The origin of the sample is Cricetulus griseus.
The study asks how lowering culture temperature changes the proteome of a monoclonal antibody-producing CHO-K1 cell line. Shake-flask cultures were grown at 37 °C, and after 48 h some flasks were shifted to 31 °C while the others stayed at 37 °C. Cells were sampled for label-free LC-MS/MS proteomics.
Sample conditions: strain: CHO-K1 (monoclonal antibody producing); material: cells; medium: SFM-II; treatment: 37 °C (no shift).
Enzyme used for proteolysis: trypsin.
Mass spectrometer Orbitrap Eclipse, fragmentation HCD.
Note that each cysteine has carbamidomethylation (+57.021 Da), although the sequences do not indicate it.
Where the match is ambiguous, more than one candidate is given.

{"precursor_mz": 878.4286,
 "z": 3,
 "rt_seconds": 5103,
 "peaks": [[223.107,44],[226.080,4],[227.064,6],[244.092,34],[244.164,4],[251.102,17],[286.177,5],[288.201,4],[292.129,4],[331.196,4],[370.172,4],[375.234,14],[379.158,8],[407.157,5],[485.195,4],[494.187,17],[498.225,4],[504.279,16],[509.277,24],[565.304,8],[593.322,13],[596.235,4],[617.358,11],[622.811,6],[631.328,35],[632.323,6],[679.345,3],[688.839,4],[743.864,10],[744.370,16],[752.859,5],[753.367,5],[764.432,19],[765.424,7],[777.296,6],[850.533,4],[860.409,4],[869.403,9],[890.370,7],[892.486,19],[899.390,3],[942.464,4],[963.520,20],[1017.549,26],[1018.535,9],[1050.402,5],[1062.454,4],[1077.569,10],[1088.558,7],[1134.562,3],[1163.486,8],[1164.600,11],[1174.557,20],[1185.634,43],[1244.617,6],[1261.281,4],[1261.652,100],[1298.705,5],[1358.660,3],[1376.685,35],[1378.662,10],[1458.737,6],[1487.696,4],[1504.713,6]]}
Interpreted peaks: 244.164 y2 | 331.196 y3 | 565.304 y5 | 679.345 y6 | 1017.549 y9 | 509.277 y9++ | 1088.558 y10 | 1185.634 y11 | 593.322 y11++ | 1298.705 y12 | 1458.737 y13 | 1174.557 y21++ | 286.177 b3 | 899.390 b9 | 1062.454 b10
Peptide matches: {"TALPNGGCQYLCLPAPQINPHSPK": 0.90}
Mods: only the fixed ones
Chemical formula: C115H181N33O34S2
Calculated monoisotopic mass: 2632.2890 Da
Matched intensity: 23%
Bonds covered: 12 of 23
Measured neutral mass: 2632.264 Da
Order not shown by the fragments: T1-L3, P4-Q9, P16-I18, P20-H21, P23-K24
Another precursor seems to contribute: SYQDPSNAQFLESIR, charge 2, m/z 877.92; its peaks: 251.102 b2 | 288.201 y2 | 375.234 y3 | 379.158 b3 | 494.187 b4 | 617.358 y5 | 892.486 y7 | 963.520 y8